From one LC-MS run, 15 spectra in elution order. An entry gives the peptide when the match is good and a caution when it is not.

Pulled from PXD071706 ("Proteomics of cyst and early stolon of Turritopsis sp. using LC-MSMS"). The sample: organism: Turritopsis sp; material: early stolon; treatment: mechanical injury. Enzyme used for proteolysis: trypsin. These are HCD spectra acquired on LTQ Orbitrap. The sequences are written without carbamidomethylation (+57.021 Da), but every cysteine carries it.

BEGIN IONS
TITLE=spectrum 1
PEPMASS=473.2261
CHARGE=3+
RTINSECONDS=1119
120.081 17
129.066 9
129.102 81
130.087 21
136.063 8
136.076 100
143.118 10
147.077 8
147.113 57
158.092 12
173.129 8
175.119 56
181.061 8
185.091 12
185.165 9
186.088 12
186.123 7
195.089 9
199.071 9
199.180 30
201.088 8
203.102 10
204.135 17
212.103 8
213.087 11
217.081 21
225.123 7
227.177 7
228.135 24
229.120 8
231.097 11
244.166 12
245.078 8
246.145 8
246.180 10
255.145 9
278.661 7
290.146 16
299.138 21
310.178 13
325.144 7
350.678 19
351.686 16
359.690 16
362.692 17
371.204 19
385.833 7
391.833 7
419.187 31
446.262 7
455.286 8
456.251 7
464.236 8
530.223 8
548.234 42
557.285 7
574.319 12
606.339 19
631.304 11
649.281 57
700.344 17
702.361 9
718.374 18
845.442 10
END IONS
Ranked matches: unknown
Measured neutral mass: 1416.656 Da

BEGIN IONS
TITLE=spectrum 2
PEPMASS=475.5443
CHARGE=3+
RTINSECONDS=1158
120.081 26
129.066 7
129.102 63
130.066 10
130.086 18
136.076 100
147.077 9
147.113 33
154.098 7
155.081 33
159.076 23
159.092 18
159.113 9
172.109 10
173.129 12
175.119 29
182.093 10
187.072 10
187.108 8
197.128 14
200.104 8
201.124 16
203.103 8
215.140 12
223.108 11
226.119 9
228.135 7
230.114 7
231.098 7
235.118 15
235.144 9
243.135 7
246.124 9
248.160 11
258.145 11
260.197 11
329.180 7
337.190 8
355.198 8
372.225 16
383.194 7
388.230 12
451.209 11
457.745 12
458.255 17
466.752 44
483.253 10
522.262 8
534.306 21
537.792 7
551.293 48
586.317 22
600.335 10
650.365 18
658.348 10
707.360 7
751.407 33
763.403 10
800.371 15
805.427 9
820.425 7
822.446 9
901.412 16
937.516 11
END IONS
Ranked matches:
* YSSWTSTEHGNR, probability 0.35
* anything else, probability 0.65
Measured neutral mass: 1423.611 Da
Fragment assignments: 136.076 imm Y | 159.092 imm W | 175.119 y1 | 223.108 a2 | 451.209 y8²⁺ | 800.371 y7 | 901.412 y8

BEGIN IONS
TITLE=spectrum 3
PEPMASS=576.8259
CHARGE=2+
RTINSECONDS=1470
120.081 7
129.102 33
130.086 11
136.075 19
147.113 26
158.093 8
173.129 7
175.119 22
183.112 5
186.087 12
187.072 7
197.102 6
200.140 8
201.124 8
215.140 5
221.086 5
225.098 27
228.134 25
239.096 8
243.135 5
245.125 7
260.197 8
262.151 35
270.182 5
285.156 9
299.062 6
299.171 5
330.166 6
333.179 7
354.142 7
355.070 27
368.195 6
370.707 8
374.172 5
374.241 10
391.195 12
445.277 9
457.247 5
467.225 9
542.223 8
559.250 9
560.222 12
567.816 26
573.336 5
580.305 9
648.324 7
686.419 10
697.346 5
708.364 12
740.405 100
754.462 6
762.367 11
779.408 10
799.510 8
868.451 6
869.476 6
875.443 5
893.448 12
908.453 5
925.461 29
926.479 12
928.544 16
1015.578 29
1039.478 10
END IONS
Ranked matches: unassigned
Measured neutral mass: 1151.637 Da

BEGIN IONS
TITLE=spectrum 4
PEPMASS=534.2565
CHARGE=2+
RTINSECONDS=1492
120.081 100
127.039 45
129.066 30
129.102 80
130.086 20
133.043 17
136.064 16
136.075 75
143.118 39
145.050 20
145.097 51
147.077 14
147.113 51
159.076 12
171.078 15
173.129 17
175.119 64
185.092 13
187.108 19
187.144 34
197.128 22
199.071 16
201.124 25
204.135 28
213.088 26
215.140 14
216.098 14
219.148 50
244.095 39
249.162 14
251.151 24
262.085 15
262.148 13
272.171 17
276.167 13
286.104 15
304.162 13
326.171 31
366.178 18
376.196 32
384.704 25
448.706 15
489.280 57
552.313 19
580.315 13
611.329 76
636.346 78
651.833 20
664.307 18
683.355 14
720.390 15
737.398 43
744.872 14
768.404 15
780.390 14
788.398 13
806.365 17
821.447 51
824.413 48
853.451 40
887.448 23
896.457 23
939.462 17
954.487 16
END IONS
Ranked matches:
* AGDSTFINSR, probability 0.99
Calculated mass: 1066.5043 Da
Precursor mass error: -5.5 ppm
Matched intensity: 30%
Measured neutral mass: 1066.498 Da
Order taken from the database: A1-G2
Fragment assignments: 120.081 imm F | 129.066 b2 | 175.119 y1 | 216.098 a3 | 244.095 b3 | 262.148 y2 | 376.196 y3 | 489.280 y4 | 636.346 y5 | 737.398 y6 | 806.365 b8 | 824.413 y7 | 939.462 y8

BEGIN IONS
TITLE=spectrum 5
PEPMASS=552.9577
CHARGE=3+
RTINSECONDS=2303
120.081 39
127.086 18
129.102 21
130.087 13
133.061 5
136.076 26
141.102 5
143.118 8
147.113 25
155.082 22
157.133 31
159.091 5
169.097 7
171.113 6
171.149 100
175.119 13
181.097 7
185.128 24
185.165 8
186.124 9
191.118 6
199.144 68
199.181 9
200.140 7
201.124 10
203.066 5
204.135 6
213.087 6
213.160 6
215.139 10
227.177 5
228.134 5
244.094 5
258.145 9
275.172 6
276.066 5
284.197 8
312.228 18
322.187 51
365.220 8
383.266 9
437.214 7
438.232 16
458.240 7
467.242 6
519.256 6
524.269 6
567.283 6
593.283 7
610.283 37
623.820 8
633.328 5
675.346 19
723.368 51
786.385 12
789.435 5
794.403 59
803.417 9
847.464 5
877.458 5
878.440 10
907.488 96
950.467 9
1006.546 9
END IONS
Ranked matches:
* EPAILAEHTGTVSFGK, probability 0.80
* anything else, probability 0.20
Measured neutral mass: 1655.851 Da
Fragment assignments: 120.081 imm F | 129.102 y1-H2O | 130.087 y1-NH3 | 147.113 y1 | 186.124 y2-H2O | 204.135 y2 | 438.232 y4 | 458.240 y9-H2O²⁺ | 467.242 y9²⁺ | 567.283 y11²⁺ | 623.820 y12²⁺

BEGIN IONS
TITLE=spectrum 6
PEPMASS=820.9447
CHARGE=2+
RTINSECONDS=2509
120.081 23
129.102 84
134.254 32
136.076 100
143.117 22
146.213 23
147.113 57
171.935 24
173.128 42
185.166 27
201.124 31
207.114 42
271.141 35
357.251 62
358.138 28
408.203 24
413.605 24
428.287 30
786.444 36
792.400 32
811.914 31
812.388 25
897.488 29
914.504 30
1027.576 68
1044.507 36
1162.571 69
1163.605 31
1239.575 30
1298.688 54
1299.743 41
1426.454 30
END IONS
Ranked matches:
* GVNAGDVIQSGVDAPIK at M+1, probability 0.99
Calculated mass: 1638.8577 Da
Matched intensity: 41%
Measured neutral mass: 1639.875 Da (M+1 peak)
Order taken from the database: G1-N3, G5-V7, S10-D13, P15-I16
Fragment assignments: 129.102 a2 | 147.113 y1 | 271.141 b3 | 357.251 y3 | 358.138 internal NAGD | 428.287 y4 | 786.444 y8 | 811.914 prec-NH3²⁺ | 914.504 y9 | 1027.576 y10 | 1298.688 y13

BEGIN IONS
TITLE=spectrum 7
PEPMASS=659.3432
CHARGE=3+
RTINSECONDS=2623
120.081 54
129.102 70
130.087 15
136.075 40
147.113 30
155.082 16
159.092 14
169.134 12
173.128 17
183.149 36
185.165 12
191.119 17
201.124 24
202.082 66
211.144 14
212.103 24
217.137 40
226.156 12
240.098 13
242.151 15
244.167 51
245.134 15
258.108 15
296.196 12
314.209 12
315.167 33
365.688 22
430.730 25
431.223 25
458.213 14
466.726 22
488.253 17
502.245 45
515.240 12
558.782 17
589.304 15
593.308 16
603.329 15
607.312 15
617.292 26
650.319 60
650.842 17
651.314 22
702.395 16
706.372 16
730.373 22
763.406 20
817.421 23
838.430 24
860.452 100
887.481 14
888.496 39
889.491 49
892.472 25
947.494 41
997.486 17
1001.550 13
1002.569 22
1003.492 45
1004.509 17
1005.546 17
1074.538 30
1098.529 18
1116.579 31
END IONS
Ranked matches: unknown
Measured neutral mass: 1975.008 Da

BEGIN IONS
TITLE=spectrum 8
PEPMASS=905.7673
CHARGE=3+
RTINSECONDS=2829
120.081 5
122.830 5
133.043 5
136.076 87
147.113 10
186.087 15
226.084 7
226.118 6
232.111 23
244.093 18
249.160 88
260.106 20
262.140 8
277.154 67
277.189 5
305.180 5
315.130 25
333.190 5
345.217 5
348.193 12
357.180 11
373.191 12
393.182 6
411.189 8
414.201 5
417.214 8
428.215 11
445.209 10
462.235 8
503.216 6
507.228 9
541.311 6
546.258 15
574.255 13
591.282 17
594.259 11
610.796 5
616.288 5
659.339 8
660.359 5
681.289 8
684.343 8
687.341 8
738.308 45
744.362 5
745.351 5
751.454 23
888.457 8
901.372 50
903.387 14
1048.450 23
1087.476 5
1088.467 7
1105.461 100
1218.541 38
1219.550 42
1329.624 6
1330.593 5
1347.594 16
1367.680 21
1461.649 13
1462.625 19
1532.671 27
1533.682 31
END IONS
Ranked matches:
* CVLIDESTQATEPECMVPIVHGTK at M+1, probability 0.80
* anything else, probability 0.20
Measured neutral mass: 2714.280 Da (M+1 peak)
Fragment assignments: 133.043 a1 | 147.113 y1 | 232.111 a2 | 260.106 b2 | 305.180 y3 | 373.191 b3 | 541.311 y5 | 684.343 y12²⁺ | 751.454 y7 | 1330.593 b12-NH3 | 1347.594 b12 | 1367.680 y12

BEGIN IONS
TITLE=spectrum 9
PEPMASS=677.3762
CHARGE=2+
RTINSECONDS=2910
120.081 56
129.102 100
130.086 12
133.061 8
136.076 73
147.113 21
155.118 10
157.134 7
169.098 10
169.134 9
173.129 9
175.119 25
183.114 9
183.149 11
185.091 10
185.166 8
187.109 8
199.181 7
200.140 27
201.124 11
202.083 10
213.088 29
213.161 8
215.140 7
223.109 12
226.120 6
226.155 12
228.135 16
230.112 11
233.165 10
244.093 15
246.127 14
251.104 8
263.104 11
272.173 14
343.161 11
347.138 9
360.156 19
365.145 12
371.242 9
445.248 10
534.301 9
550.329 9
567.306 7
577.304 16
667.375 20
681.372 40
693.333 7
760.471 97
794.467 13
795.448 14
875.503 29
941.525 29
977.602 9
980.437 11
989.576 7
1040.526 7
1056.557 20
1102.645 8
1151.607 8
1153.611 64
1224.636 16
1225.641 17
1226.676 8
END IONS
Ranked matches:
* KAPDFLFYVPR at M+1, probability 0.99
Calculated mass: 1351.7289 Da
Matched intensity: 40%
Measured neutral mass: 1352.738 Da (M+1 peak)
Order taken from the database: none
Fragment assignments: 120.081 imm F | 136.076 imm Y | 175.119 y1 | 183.114 b2-NH3 | 200.140 b2 | 272.173 y2 | 360.156 internal PDF | 371.242 y3 | 534.301 y4 | 577.304 y9²⁺ | 681.372 y5 | 794.467 y6 | 941.525 y7 | 1056.557 y8 | 1153.611 y9 | 1224.636 y10 | 1225.641 y10 iso1

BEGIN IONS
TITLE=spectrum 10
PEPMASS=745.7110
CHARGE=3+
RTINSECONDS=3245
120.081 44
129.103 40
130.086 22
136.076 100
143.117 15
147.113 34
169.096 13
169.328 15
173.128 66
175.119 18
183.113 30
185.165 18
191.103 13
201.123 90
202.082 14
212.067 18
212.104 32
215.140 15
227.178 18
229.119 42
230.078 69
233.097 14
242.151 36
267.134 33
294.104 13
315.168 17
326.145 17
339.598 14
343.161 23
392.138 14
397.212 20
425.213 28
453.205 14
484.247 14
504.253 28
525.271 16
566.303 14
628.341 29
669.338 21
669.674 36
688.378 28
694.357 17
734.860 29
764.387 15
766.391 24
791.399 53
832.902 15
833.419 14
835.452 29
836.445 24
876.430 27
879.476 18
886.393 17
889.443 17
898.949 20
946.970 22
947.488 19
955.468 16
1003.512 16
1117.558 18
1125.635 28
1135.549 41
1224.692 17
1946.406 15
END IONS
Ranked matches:
* LDPNNVISTYLQHDVSGAYK at M+1, probability 0.90
Calculated mass: 2233.1015 Da
Matched intensity: 36%
Measured neutral mass: 2234.111 Da (M+1 peak)
Order taken from the database: L1-D2, P3-V6, S8-Y10, L11-Q12, H13-V15, G17-Y19
Fragment assignments: 129.103 y1-H2O | 130.086 y1-NH3 | 136.076 imm Y | 147.113 y1 | 201.123 a2 | 229.119 b2 | 315.168 internal VSGA | 525.271 y5 | 669.338 y18³⁺ | 669.674 y18³⁺ iso1 | 734.860 y13²⁺ | 791.399 y14²⁺ | 876.430 y8 | 889.443 y16-NH3²⁺ | 898.949 b16²⁺ | 1003.512 y18²⁺ | 1117.558 b10

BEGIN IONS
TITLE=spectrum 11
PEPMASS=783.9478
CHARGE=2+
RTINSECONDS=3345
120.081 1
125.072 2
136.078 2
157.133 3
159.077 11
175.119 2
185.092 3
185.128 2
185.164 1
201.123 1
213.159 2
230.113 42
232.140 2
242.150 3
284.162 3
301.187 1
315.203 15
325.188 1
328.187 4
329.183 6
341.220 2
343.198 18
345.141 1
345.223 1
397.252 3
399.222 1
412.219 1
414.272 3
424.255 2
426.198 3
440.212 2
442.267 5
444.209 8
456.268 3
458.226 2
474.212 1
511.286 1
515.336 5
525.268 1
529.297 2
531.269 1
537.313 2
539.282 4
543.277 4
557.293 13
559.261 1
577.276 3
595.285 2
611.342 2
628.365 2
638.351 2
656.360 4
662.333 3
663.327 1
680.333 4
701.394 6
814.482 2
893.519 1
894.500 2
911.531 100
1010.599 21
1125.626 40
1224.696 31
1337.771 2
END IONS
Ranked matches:
* TGAIVDVPVGE(+14.02)GLLGR, probability 0.30
* anything else, probability 0.70
Measured neutral mass: 1565.881 Da
Fragment assignments: 157.133 internal AI-CO | 159.077 b2 | 175.119 y1 | 185.128 internal AI | 185.164 internal IV-CO | 213.159 internal IV | 230.113 b3 | 232.140 y2 | 242.150 internal GAI | 315.203 a4 | 325.188 b4-H2O | 328.187 internal IVD | 341.220 internal GAIV | 343.198 b4 | 345.223 y3 | 399.222 internal AIVD | 414.272 a5 | 424.255 b5-H2O | 442.267 b5 | 456.268 y9²⁺ | 529.297 a6 | 539.282 b6-H2O | 557.293 b6 | 628.365 a7 | 638.351 b7-H2O | 656.360 b7 | 814.482 y8 | 893.519 y9-H2O | 894.500 y9-NH3 | 911.531 y9 | 1010.599 y10 | 1125.626 y11 | 1224.696 y12 | 1337.771 y13

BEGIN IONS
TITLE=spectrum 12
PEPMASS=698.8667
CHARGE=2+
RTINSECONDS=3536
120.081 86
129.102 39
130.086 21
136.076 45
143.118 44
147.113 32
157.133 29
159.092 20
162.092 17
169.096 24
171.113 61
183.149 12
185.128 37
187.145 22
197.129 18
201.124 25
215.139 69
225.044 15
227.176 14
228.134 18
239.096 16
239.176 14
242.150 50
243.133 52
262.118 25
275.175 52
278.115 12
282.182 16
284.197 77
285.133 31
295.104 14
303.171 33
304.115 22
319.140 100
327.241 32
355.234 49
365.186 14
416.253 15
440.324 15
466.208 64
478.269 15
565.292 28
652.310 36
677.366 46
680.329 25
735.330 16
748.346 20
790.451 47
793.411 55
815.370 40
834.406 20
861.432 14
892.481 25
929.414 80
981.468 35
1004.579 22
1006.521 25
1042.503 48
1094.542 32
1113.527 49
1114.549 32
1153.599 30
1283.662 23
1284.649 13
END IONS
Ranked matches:
* LGLALNYSVFHY, probability 0.99
Calculated mass: 1395.7187 Da
Precursor mass error: +0.1 ppm
Matched intensity: 41%
Measured neutral mass: 1395.719 Da
Order taken from the database: L1-G2, S8-V9, H11-Y12
Fragment assignments: 120.081 imm F | 136.076 imm Y | 143.118 a2 | 171.113 b2 | 242.150 internal GLA | 284.197 b3 | 319.140 y2 | 327.241 a4 | 355.234 b4 | 466.208 y3 | 652.310 y5 | 815.370 y6 | 929.414 y7 | 1042.503 y8 | 1113.527 y9

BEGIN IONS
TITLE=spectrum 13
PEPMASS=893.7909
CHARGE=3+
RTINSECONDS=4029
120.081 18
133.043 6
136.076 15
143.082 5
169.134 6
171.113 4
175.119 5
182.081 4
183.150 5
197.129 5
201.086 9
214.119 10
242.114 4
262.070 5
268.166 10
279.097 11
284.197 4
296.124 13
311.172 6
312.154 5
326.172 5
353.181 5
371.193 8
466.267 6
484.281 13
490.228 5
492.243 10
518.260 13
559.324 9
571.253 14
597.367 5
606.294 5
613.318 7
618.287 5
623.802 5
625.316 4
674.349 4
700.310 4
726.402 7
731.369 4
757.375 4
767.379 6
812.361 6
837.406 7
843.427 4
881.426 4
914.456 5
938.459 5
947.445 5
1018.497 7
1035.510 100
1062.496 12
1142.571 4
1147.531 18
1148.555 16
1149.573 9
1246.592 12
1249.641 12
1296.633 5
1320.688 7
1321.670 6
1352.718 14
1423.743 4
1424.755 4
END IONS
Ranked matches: no reliable match
Measured neutral mass: 2678.351 Da

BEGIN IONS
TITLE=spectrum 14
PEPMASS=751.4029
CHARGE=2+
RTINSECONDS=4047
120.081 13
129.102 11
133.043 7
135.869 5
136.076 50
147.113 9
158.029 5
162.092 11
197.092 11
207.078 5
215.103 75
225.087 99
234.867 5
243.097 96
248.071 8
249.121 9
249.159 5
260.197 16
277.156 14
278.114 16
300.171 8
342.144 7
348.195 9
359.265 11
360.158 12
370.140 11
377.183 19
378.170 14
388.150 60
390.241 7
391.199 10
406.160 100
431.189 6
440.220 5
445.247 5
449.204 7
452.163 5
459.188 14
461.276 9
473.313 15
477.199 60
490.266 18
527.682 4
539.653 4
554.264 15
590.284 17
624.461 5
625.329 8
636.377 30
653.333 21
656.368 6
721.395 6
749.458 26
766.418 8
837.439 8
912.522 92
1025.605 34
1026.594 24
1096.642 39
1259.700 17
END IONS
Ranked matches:
* (+26.02)-ESYAIYIYNVLK, probability 0.90
Calculated mass: 1500.7864 Da
Precursor mass error: +3.2 ppm
Matched intensity: 82%
Measured neutral mass: 1500.791 Da
Order taken from the database: E1-S2
Fragment assignments: 129.102 y1-H2O | 136.076 imm Y | 147.113 y1 | 215.103 a2 | 225.087 b2-H2O | 243.097 b2 | 249.159 internal IY-CO | 260.197 y2 | 277.156 internal IY | 278.114 internal YN | 348.195 internal YAI | 359.265 y3 | 377.183 internal YNV | 378.170 a3 | 388.150 b3-H2O | 390.241 internal IYI | 391.199 internal IYN | 406.160 b3 | 440.220 internal YIY | 449.204 a4 | 459.188 b4-H2O | 461.276 internal AIYI | 473.313 y4 | 477.199 b4 | 490.266 internal IYNV | 554.264 internal YIYN | 590.284 b5 | 636.377 y5 | 749.458 y6 | 912.522 y7 | 1025.605 y8 | 1096.642 y9 | 1259.700 y10

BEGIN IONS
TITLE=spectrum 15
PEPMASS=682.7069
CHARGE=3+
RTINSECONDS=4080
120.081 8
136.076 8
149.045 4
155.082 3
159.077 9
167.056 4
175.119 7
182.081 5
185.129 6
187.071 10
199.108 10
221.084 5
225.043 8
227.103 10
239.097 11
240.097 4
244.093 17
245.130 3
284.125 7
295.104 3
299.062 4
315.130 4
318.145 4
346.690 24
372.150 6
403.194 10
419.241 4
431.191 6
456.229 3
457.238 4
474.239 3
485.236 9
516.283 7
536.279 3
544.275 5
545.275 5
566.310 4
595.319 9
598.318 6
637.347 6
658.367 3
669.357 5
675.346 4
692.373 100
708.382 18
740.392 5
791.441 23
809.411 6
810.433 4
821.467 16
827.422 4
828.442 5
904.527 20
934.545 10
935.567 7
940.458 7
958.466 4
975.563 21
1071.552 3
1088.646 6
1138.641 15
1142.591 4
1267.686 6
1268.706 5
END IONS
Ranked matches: no reliable match
Measured neutral mass: 2045.099 Da